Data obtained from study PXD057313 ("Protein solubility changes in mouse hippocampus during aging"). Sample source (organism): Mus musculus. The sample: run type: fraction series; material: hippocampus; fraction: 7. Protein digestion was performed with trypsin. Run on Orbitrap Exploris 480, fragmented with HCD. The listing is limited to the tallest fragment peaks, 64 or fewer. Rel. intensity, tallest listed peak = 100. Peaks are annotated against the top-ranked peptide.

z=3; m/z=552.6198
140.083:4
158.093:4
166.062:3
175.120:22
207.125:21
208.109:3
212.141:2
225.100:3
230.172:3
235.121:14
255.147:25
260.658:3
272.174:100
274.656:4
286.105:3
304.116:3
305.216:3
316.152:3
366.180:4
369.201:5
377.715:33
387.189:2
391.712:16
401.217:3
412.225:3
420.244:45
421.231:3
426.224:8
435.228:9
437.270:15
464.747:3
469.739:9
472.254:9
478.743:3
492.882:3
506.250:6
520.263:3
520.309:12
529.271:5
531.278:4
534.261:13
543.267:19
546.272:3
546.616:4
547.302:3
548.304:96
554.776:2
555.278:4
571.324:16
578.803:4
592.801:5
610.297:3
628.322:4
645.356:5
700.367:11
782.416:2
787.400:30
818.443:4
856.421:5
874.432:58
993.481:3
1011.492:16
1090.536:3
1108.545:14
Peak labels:
m/z 175.120: y1
m/z 272.174: y2
m/z 401.217: y3
m/z 472.254: y4
m/z 571.324: y5
m/z 700.367: y6
m/z 787.400: y7
m/z 874.432: y8
m/z 1011.492: y9
m/z 506.250: y9^2
m/z 1108.545: y10
m/z 554.776: y10^2
m/z 420.244: b1
m/z 548.304: b2
m/z 645.356: b3
m/z 782.416: b4
m/z 391.712: b4^2
m/z 435.228: b5^2
m/z 478.743: b6^2
m/z 543.267: b7^2
m/z 592.801: b8^2
m/z 628.322: b9^2
m/z 158.093: y1-17
m/z 255.147: y2-17
m/z 856.421: y8-18
m/z 993.481: y9-18
m/z 1090.536: y10-18
m/z 610.297: y11-17^2
m/z 531.278: b2-17
m/z 426.224: b5-18^2
m/z 469.739: b6-18^2
m/z 534.261: b7-18^2
m/z 520.309: a2
m/z 546.616: precursor-18^3
m/z 207.125: int(PH-28)
m/z 225.100: int(HS)
m/z 235.121: int(PH)
m/z 286.105: int(SSE-18)
m/z 304.116: int(SSE)
m/z 316.152: int(SEV)
m/z 387.189: int(SEVA)
m/z 305.216: intact tag
Putative IDs:
* (tmtpro)-DQPHSSEVAEPR (prob. 0.99)
Monoisotopic mass: 1654.8236 Da
Backbone bonds with an ion: 11 of 11
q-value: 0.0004
Protein's organism: Mus musculus
Precursor neutral mass: 1654.838 Da
Stretches of unproven order: none